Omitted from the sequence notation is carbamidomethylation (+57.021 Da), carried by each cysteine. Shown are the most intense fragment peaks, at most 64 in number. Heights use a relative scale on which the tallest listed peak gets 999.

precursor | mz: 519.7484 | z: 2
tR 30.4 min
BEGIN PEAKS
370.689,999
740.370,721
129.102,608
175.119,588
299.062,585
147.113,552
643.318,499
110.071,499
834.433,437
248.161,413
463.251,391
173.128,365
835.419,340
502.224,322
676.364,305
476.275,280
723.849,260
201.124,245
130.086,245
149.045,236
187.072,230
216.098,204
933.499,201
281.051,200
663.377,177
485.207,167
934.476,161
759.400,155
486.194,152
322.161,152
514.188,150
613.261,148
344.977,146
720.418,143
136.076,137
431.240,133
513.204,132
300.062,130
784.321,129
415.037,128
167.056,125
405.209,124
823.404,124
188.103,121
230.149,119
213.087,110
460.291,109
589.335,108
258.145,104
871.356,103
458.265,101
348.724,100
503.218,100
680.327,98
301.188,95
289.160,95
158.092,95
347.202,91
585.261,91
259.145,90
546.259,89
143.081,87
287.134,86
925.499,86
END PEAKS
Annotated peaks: y1+ +R at 175.119 | y3+ +TA at 347.202 | y4+ +L at 460.291 | y5+ +E at 589.335 | y6+ +S at 676.364 | y7+ +M(+15.99) at 823.404 | b2+ +NT at 216.098 | y1-NH3+ at 158.092 | y7-CH4SO+ at 759.400 | a2+ at 188.103
Ranked matches:
* NTM(+15.99)SELTAR [90%]
PTMs: oxidation on M3
Elemental formula: C40H71N13O17S
Intensity explained: 13%
Cleavages seen: 6 of 8
Organism: Bombyx mori
Residues whose order the peaks leave open: N1-T2, T7-A8

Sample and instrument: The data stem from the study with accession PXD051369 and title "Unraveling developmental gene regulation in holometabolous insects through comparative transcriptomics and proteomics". Sample source (organism): Bombyx mori. Conditions of this sample: material: whole animal; time: egg, freshly laid (white); stage: egg. Protein cleavage by trypsin. Mass spectrometer Orbitrap Exploris 480, fragmentation HCD.